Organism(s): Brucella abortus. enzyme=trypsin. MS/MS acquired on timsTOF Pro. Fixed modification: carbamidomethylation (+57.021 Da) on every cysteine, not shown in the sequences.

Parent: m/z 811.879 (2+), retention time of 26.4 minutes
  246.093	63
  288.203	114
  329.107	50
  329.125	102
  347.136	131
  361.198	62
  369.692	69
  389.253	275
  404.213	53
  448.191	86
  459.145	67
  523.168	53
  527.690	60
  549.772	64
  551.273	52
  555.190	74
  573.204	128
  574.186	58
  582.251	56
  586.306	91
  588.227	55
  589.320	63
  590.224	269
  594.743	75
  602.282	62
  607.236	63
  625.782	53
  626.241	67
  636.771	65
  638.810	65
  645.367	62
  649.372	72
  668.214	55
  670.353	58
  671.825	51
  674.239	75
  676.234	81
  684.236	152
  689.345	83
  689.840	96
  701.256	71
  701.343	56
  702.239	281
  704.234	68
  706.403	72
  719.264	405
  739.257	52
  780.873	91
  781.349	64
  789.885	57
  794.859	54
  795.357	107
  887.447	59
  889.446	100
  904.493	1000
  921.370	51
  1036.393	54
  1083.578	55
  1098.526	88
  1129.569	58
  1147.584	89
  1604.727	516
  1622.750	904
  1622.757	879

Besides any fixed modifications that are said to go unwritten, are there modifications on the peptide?
Affirmative: oxidation on M10.

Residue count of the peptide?
It has 14 residues.

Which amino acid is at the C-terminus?
Arginine (R)

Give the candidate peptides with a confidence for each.
#1 MNTENEPTGM(+15.99)LTIR	secure

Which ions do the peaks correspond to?
904.493 → y8
1622.757 → prec
719.264 → b6
702.239 → b6-17
389.253 → y3
590.224 → b5
347.136 → b3
573.204 → b5-17
288.203 → y2
329.125 → b3-18
1147.584 → y10
689.345 → y12(2+)
649.372 → y5
706.403 → y6
701.256 → b6-18
638.810 → y11(2+)
246.093 → b2
1129.569 → y10-18
1083.578 → y10-64

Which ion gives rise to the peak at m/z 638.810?
What appears at m/z 638.810 is y11(2+), namely the last 11 residues (ENEPTGMLTIR), charge 2+.